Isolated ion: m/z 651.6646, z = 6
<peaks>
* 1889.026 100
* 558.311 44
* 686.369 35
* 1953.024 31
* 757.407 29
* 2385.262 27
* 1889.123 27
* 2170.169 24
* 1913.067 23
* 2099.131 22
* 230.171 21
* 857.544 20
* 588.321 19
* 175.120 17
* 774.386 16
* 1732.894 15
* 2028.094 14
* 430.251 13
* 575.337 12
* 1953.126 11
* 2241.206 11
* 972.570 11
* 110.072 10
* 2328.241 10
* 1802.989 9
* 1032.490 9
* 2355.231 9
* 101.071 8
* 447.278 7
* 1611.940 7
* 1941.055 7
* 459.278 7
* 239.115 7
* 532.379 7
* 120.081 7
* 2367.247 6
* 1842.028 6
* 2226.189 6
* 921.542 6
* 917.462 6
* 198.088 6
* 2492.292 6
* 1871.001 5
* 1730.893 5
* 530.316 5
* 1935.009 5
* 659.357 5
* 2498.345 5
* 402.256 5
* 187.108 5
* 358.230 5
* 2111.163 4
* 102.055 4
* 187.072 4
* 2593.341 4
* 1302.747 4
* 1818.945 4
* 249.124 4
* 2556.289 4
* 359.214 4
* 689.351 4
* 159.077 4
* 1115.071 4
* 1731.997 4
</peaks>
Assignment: (+229.16)-ATGEADVEFVTHEDAVAAMSK(+229.16)DK(+229.16)NNM(+15.99)QHR
Match confidence: tentative
Also possible: (+229.16)-ATGEADVEFVTHEDAVAAM(+15.99)SK(+229.16)DK(+229.16)NNMQHR (tentative)
Taxon: Homo sapiens | Neutral mass: 3903.944 Da
Labelled peaks under the best match:
* 101.07 = immonium Q
* 102.06 = immonium E
* 110.07 = immonium H
* 120.08 = immonium F
* 175.12 = y1+
* 230.17 = tag ion
* 402.26 = b2+
* 459.28 = b3+
* 588.32 = b4+
* 659.36 = b5+
* 774.39 = b6+
* 1941.06 = y13-CH4SO+
* 2111.16 = y15-CH4SO+
* 2226.19 = y16-CH4SO+
* 2355.23 = y17-CH4SO+
* 2492.29 = y18-CH4SO+
* 2556.29 = y18+
* 2593.34 = y19-CH4SO+

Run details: Organism: Homo sapiens. The sample was digested using trypsin. The instrument was Q Exactive HF-X. Multiply charged fragments may be listed at their singly charged m/z, since the data were charge-deconvoluted.